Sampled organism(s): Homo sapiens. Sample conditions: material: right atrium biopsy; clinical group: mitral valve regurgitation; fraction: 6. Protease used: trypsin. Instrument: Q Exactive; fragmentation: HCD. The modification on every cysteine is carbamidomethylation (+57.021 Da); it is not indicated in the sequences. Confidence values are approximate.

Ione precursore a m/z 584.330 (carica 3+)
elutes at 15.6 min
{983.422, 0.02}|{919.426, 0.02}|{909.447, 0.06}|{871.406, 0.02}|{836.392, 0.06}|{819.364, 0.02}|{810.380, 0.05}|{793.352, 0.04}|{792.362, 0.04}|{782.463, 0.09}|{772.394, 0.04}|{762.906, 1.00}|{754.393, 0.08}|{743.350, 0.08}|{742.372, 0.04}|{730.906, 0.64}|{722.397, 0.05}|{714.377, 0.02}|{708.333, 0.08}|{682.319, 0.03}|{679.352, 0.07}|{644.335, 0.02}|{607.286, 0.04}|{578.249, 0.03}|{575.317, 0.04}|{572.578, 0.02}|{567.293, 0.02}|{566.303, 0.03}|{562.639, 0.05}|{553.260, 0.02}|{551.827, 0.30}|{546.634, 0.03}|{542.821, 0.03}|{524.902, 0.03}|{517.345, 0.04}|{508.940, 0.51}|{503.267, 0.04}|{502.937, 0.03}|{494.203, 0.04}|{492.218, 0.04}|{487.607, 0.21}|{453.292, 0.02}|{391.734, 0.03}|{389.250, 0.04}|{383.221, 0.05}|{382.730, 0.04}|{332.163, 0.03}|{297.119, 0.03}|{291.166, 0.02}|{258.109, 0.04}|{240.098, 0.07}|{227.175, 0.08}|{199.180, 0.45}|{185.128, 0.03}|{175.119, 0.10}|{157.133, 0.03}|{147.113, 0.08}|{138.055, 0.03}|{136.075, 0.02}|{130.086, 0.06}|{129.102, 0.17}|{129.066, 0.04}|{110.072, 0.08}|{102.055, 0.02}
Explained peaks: 175.119 = y_1; 389.250 = y_3; 517.345 = y_4; 782.463 = y_6; 391.734 = y_6++; 714.377 = y_11++; 762.906 = y_12++; 508.940 = y_12+++; 546.634 = y_13+++; 227.175 = b_2; 382.730 = y_6-H2O++; 383.221 = y_6-NH3++; 730.906 = y_12-CH4SO++; 754.393 = y_12-NH3++; 199.180 = a_2; 743.350 = int. PQRVM[+15.9949]D; 110.072 = imm H
Potential peptides: {"LIPQRVM[+15.9949]DQHKLTR": "90%"}
Modified residues: oxidation on M7
Chemical formula: C75H131N25O21S
Calculated monoisotopic mass: 1749.9672 Da
Matched intensity: 59%
Bond coverage: 7 of 13
Protein match: Ezrin (EZR, P15311)
Protein positions: 152-165
Probable co-eluting peptide: IAM[+15.9949]QTLDM[+15.9949]GR [z=2] - 185.128 = b_2; 332.163 = b_3; 494.203 = y_4; 607.286 = y_5; 708.333 = y_6; 836.392 = y_7; 983.422 = y_8